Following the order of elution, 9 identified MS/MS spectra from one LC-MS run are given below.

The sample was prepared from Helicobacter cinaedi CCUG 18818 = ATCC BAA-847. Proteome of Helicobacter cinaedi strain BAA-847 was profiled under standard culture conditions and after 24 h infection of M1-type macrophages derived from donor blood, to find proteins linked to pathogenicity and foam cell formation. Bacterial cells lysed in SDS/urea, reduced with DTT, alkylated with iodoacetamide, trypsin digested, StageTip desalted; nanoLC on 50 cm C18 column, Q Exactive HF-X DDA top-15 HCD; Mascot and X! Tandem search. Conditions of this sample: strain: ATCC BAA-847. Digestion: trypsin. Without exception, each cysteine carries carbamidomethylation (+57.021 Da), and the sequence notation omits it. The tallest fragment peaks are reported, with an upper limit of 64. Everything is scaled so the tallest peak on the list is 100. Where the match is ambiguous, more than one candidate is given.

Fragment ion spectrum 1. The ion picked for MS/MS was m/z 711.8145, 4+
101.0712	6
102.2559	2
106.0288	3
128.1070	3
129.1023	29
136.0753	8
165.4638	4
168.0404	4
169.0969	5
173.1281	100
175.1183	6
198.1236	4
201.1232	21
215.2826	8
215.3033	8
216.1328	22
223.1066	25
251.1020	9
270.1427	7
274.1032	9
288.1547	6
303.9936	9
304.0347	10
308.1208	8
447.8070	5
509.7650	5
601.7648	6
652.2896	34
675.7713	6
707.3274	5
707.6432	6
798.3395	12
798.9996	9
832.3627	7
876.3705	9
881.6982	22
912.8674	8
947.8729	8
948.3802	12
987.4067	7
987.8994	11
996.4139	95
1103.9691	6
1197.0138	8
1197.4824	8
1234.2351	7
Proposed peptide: TVSYGESKPACTSGDTPECNQENRR with an M+1 precursor [strong, 90%]
Modified residues: only the fixed ones; Chemical formula: C112H179N37O46S2; Theoretical neutral mass: 2842.2246 Da; Backbone bonds with an ion: 9 of 24; Protein match: Peptidoglycan-associated lipoprotein (HCBAA847_1320, A0AAI8MMZ9); Taxon: Helicobacter cinaedi
Explained peaks: y1 at 175.1183; y9(2+) at 601.7648; y10(2+) at 652.2896; y14(2+) at 832.3627; y17(2+) at 996.4139; y19(2+) at 1103.9691; y21(2+) at 1197.0138; y21(3+) at 798.3395; y23(3+) at 881.6982; b2 at 201.1232; b3 at 288.1547; y17-H2O(2+) at 987.4067; y17-NH3(2+) at 987.8994; b3-H2O at 270.1427; a2 at 173.1281; int PA at 169.0969; int SK-H2O at 198.1236; int SK at 216.1328; int SY-CO at 223.1066; int SY at 251.1020; int GES at 274.1032; int SYG at 308.1208; immonium Q at 101.0712; immonium Y at 136.0753

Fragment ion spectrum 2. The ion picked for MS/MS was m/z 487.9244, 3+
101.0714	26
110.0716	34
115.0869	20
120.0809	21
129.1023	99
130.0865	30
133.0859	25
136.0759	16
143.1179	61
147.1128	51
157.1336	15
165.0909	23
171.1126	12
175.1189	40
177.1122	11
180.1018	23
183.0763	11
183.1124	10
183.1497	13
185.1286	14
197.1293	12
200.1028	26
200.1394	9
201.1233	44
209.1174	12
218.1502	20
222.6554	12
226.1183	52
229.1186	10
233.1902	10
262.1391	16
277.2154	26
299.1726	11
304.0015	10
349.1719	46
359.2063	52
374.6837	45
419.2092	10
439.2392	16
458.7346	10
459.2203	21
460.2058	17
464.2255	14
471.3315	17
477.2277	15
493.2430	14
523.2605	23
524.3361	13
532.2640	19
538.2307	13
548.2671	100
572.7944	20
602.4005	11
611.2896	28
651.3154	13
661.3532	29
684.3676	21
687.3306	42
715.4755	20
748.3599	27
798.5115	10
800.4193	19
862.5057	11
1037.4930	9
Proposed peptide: NKESLDLIAQSDK with an M+1 precursor [very strong, 99%]
Modified residues: none; Chemical formula: C61H105N17O24; Theoretical neutral mass: 1459.7518 Da; Backbone bonds with an ion: 8 of 12; Protein match: 5-methyltetrahydropteroyltriglutamate--homocysteine S-methyltransferase (metE, A0AAI8QHW5); Taxon: Helicobacter cinaedi
Explained peaks: y1 at 147.1128; y2 at 262.1391; y3 at 349.1719; y4 at 477.2277; y5 at 548.2671; y6 at 661.3532; b4 at 459.2203; b6 at 687.3306; b7 at 800.4193; y1-H2O at 129.1023; y1-NH3 at 130.0865; y4-NH3 at 460.2058; b2-NH3 at 226.1183; immonium Q at 101.0714

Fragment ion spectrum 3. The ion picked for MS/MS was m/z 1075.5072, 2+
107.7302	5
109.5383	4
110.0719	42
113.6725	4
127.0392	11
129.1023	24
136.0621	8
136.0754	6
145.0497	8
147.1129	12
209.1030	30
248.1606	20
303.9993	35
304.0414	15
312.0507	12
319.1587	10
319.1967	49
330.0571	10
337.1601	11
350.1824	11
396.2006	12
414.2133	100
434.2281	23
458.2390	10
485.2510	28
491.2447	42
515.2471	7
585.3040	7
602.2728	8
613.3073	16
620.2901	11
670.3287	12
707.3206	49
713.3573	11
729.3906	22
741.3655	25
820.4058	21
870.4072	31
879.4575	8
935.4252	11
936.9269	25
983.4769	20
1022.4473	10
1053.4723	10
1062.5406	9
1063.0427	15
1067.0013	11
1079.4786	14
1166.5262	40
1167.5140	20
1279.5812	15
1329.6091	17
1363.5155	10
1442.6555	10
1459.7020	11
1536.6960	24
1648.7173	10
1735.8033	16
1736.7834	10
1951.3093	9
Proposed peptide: YLHAQGAEISGSDISEGN[+0.9840]ATK with an M+1 precursor [strong, 90%]
Modified residues: deamidation on N18; Chemical formula: C90H141N25O36; Theoretical neutral mass: 2147.9971 Da; Backbone bonds with an ion: 19 of 20; Protein match: UDP-N-acetylmuramate--L-alanine ligase (murC, A0AAI8MPB9); Taxon: Helicobacter cinaedi
Explained peaks: y1 at 147.1129; y2 at 248.1606; y3 at 319.1967; y4 at 434.2281; y5 at 491.2447; y6 at 620.2901; y7 at 707.3206; y8 at 820.4058; y9 at 935.4252; y10 at 1022.4473; y11 at 1079.4786; y12 at 1166.5262; y13 at 1279.5812; y16 at 1536.6960; y18 at 1735.8033; y19(2+) at 936.9269; b3 at 414.2133; b4 at 485.2510; b5 at 613.3073; b6 at 670.3287; b7 at 741.3655; b8 at 870.4072; b9 at 983.4769; b13 at 1329.6091; y1-H2O at 129.1023; y6-H2O at 602.2728; b3-H2O at 396.2006; int HA at 209.1030; int HAQ at 337.1601; immonium H at 110.0719; immonium Y at 136.0754

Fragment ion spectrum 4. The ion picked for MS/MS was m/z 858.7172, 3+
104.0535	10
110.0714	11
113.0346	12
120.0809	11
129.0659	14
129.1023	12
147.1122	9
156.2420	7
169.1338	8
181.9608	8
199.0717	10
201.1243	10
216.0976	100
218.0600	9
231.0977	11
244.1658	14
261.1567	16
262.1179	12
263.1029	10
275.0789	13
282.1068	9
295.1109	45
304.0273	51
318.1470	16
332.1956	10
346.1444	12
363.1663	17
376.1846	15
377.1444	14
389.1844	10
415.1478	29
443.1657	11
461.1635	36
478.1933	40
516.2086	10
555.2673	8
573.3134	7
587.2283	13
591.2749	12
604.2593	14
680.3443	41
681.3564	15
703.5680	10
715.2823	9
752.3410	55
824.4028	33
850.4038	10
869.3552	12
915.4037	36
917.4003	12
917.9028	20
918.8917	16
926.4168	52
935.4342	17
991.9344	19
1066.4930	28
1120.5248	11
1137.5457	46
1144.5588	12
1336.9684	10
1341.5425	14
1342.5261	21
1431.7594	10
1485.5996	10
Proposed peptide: TNFDIMPSDDTAQANQGSPNHANK with an M+1 precursor [very strong, 99%]
Modified residues: none; Chemical formula: C105H161N33O41S; Theoretical neutral mass: 2572.1248 Da; Backbone bonds with an ion: 12 of 23; Protein match: Lysine--tRNA ligase (lysS, A0AAI8MIZ1); Taxon: Helicobacter cinaedi
Explained peaks: y1 at 147.1122; y2 at 261.1567; y3 at 332.1956; y6 at 680.3443; y8 at 824.4028; y10 at 1066.4930; y11 at 1137.5457; y18(2+) at 926.4168; y19(2+) at 991.9344; b2 at 216.0976; b3 at 363.1663; b4 at 478.1933; b5 at 591.2749; y1-H2O at 129.1023; y9-NH3 at 935.4342; y11-NH3 at 1120.5248; y18-H2O(2+) at 917.4003; y18-NH3(2+) at 917.9028; b2-NH3 at 199.0717; b3-NH3 at 346.1444; b4-NH3 at 461.1635; int NF at 262.1179; int FD at 263.1029; int FDI at 376.1846; int NFD at 377.1444; int PSDD at 415.1478; int PSDDTA at 587.2283; immonium M at 104.0535; immonium H at 110.0714; immonium F at 120.0809

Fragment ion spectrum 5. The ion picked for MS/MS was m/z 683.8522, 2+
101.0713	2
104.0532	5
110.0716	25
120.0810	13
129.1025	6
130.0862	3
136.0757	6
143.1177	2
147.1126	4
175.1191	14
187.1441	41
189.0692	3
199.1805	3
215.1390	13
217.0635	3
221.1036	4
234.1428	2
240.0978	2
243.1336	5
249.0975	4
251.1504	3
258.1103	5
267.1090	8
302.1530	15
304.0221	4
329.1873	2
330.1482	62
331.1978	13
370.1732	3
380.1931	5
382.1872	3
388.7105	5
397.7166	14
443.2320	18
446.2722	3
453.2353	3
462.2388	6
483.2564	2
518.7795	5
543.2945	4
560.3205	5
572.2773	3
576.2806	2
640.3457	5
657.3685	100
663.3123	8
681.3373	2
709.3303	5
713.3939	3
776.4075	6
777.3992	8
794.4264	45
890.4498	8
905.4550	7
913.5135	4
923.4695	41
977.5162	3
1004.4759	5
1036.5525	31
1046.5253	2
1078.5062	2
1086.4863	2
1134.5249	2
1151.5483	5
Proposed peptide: TIFNNLSNMPSK with an M+1 precursor [strong, 90%]
Modified residues: none; Chemical formula: C59H96N16O19S; Theoretical neutral mass: 1364.6758 Da; Backbone bonds with an ion: 9 of 11; Protein match: Lipoprotein (HCBAA847_1967, A0AAI8MNW7); Taxon: Helicobacter cinaedi
Explained peaks: y1 at 147.1126; y2 at 234.1428; y3 at 331.1978; y4 at 462.2388; y5 at 576.2806; y6 at 663.3123; y8 at 890.4498; y9 at 1004.4759; y10 at 1151.5483; b2 at 215.1390; y1-H2O at 129.1025; y1-NH3 at 130.0862; y7-NH3(2+) at 380.1931; y10-NH3 at 1134.5249; b5-H2O at 572.2773; a2 at 187.1441; immonium M at 104.0532; immonium F at 120.0810

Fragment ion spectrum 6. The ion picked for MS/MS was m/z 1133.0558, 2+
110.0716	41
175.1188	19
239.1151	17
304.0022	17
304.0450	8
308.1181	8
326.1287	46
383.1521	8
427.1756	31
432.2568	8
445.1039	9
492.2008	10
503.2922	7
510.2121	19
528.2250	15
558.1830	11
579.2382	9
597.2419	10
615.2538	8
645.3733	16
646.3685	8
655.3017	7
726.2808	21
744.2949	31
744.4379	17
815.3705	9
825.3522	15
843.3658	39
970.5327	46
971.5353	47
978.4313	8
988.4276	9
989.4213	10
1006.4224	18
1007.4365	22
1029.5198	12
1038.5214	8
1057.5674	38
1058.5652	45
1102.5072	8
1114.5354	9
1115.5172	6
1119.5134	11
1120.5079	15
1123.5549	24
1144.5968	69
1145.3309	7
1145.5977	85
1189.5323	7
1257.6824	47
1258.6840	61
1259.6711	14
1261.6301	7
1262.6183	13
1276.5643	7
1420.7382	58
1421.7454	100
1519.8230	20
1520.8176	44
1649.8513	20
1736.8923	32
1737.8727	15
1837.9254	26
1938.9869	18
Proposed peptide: MGHTTSEVYLSSPEVAAASAVR with an M+2 precursor [very strong, 99%]
Modified residues: none; Chemical formula: C96H155N27O34S; Theoretical neutral mass: 2262.0950 Da; Backbone bonds with an ion: 15 of 21; Protein match: 3-isopropylmalate dehydratase large subunit (leuC, A0AAI8MPM1); Taxon: Helicobacter cinaedi
Explained peaks: y1 at 175.1188; y4 at 432.2568; y5 at 503.2922; y7 at 645.3733; y8 at 744.4379; y10 at 970.5327; y11 at 1057.5674; y12 at 1144.5968; y13 at 1257.6824; y14 at 1420.7382; y15 at 1519.8230; b3 at 326.1287; b4 at 427.1756; b5 at 528.2250; b6 at 615.2538; b7 at 744.2949; b8 at 843.3658; b9 at 1006.4224; b10 at 1119.5134; y20-NH3(2+) at 1029.5198; b3-H2O at 308.1181; b5-H2O at 510.2121; b6-H2O at 597.2419; b7-H2O at 726.2808; b8-H2O at 825.3522; b9-H2O at 988.4276; a8 at 815.3705; a9 at 978.4313; int HT at 239.1151; immonium H at 110.0716; y10 isotope at 971.5353; y11 isotope at 1058.5652; b10 isotope at 1120.5079; y12 isotope at 1145.5977; y13 isotope at 1258.6840; y14 isotope at 1421.7454; y15 isotope at 1520.8176

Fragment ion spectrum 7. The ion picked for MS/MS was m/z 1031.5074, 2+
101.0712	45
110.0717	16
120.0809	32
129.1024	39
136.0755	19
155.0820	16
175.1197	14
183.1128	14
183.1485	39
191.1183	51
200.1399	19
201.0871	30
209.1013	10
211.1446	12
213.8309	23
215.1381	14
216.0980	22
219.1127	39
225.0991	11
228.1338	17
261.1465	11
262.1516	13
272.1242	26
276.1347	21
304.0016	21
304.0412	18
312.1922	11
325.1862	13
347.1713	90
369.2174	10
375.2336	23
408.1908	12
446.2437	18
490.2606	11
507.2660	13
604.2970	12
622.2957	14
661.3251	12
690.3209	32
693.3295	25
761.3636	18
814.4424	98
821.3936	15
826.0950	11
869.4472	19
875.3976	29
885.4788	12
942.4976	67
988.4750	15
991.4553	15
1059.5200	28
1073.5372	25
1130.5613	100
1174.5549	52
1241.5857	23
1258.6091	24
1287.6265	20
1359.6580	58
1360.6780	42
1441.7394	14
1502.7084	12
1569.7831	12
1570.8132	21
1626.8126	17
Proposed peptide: AEAYGPITQGMGAPINDLSR with an M+1 precursor [very strong, 99%]
Modified residues: none; Chemical formula: C88H141N25O30S; Theoretical neutral mass: 2059.9997 Da; Backbone bonds with an ion: 16 of 19; Protein match: Phosphate acetyltransferase (pta, A0AAI8MPI6); Taxon: Helicobacter cinaedi
Explained peaks: y1 at 175.1197; y2 at 262.1516; y3 at 375.2336; y4 at 490.2606; y5 at 604.2970; y7 at 814.4424; y8 at 885.4788; y9 at 942.4976; y10 at 1073.5372; y11 at 1130.5613; y12 at 1258.6091; y13 at 1359.6580; y15 at 1569.7831; y16 at 1626.8126; b2 at 201.0871; b3 at 272.1242; b10 at 988.4750; y12-NH3 at 1241.5857; int PIT at 312.1922; int PIN at 325.1862; immonium Q at 101.0712; immonium Y at 136.0755

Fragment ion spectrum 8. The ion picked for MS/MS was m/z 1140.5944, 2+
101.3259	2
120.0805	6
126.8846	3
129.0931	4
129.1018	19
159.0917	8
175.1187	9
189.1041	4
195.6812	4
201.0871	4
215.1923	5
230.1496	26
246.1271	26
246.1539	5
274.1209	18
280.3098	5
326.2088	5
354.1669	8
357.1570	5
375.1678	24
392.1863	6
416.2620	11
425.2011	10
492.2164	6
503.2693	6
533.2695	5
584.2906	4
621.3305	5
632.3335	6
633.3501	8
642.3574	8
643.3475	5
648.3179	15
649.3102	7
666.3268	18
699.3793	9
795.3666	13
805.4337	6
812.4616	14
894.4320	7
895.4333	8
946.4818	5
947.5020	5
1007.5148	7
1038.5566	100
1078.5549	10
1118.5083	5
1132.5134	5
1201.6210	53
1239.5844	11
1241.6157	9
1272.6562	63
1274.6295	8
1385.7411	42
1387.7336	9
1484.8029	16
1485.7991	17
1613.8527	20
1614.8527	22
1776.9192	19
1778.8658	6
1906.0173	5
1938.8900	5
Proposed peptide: CITKYEVLAYPELGPEAVAR with an M+1 precursor [very strong, 99%]
Modified residues: only the fixed ones; Chemical formula: C103H163N25O31S; Theoretical neutral mass: 2278.1668 Da; Backbone bonds with an ion: 15 of 19; Protein match: Fumarate hydratase (HCBAA847_0870, A0AAI8MM29); Taxon: Helicobacter cinaedi
Explained peaks: y1 at 175.1187; y2 at 246.1539; y4 at 416.2620; y6 at 642.3574; y7 at 699.3793; y8 at 812.4616; y10 at 1038.5566; y11 at 1201.6210; y12 at 1272.6562; y13 at 1385.7411; y14 at 1484.8029; y15 at 1613.8527; y16 at 1776.9192; b2 at 274.1209; b3 at 375.1678; b4 at 503.2693; b5 at 666.3268; b6 at 795.3666; b7 at 894.4320; b8 at 1007.5148; b9 at 1078.5549; b10 at 1241.6157; b3-H2O at 357.1570; b5-H2O at 648.3179; b5-NH3 at 649.3102; a2 at 246.1271; int EA at 201.0871; int TK at 230.1496; b7 isotope at 895.4333; y14 isotope at 1485.7991; y15 isotope at 1614.8527

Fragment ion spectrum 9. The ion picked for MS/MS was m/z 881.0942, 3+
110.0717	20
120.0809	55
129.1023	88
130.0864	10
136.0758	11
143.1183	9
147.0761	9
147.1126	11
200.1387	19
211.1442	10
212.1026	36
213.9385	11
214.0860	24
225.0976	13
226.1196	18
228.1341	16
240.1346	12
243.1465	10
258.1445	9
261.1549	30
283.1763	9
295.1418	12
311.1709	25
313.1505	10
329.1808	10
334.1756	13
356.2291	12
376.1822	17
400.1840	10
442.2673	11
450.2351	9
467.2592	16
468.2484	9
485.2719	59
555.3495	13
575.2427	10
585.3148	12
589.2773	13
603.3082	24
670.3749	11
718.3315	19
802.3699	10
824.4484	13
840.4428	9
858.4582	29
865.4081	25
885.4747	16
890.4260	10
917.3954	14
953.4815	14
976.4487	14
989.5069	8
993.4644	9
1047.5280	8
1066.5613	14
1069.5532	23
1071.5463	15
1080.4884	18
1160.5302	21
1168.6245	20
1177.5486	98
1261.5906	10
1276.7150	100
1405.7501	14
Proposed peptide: AKEILDSTPNVFM[+15.9949]PSQFDNLDNK with an M+2 precursor [very strong, 99%]
Modified residues: oxidation on M13; Chemical formula: C115H179N29O40S; Theoretical neutral mass: 2638.2585 Da; Backbone bonds with an ion: 17 of 22; Protein match: Cysteine synthase (cysK_2, A0AAI8QFI1); Taxon: Helicobacter cinaedi
Explained peaks: y1 at 147.1126; y2 at 261.1549; y3 at 376.1822; y5 at 603.3082; y6 at 718.3315; y7 at 865.4081; y8 at 993.4644; y9 at 1080.4884; y10 at 1177.5486; y10(2+) at 589.2773; b2 at 200.1387; b3 at 329.1808; b4 at 442.2673; b5 at 555.3495; b6 at 670.3749; b8 at 858.4582; b10 at 1069.5532; b11 at 1168.6245; y1-H2O at 129.1023; y1-NH3 at 130.0864; y2-H2O at 243.1465; y8-NH3 at 976.4487; y10-NH3 at 1160.5302; b3-H2O at 311.1709; b8-H2O at 840.4428; int PN at 212.1026; int NL at 228.1341; int KE-H2O at 240.1346; int KE at 258.1445; int TPN-H2O at 295.1418; int TPN at 313.1505; int STPN at 400.1840; int PSQFD at 575.2427; immonium F at 120.0809